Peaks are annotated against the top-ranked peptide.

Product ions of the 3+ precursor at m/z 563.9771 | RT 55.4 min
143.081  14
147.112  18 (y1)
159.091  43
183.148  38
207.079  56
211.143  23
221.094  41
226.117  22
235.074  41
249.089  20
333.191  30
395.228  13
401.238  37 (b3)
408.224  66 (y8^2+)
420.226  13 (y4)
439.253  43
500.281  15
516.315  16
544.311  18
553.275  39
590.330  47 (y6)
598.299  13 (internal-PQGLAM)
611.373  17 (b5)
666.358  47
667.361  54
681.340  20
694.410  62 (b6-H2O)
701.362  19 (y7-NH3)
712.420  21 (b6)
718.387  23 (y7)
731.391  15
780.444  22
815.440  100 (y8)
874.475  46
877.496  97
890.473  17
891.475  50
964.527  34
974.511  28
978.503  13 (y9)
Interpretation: K[Carboxymethyl]LTPITYPQGLAMAK
Assignment confidence: leaning, 70%
Next best: something unlisted - doubtful, 30%
Measured neutral mass: 1688.909 Da

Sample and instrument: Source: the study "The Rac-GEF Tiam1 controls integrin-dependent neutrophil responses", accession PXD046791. Organism of origin: Mus musculus. Recorded for this sample: material: neutrophils; treatment: fMLP; bait GST-Rac1-G15A; extract: GST-Rac1-G15A pull-down, high-pH reversed-phase fractions. The enzyme used for digestion was trypsin. The instrument in this experiment was Orbitrap Fusion Lumos; ions were fragmented by HCD.